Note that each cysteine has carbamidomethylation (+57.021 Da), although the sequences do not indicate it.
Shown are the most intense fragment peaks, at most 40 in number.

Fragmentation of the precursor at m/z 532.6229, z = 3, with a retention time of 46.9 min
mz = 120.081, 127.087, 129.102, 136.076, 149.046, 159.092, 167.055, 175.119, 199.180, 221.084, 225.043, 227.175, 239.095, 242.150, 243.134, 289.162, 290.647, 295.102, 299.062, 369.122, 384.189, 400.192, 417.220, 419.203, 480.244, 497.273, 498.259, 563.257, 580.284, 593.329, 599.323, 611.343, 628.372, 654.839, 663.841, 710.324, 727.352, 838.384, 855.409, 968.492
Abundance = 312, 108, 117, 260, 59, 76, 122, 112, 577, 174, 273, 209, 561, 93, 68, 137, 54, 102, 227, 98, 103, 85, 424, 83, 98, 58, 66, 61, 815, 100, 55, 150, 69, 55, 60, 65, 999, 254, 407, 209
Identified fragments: 175.119 y1, 289.162 y2, 417.220 y3, 580.284 y4, 290.647 y4^2, 727.352 y5, 855.409 y6, 968.492 y7, 599.323 y9^2, 663.841 y10^2, 628.372 b5, 400.192 y3-NH3, 563.257 y4-NH3, 710.324 y5-NH3, 838.384 y6-NH3, 654.839 y10-H2O^2, 611.343 b5-NH3, 129.102 a1, 242.150 internal LQ, 243.134 internal LE, 120.081 immonium F, 136.076 immonium Y
Likeliest peptide: [+43.0058]-LLETKLQFYQNR
Probability: 0.99
Not ruled out: n/a
Modifications: carbamylation on the N-terminus
Matched intensity: 61%
Neutral mass: 1594.847 Da

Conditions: The sample under study is from Homo sapiens. Protein digestion was performed with trypsin. Peptide fragmentation: HCD.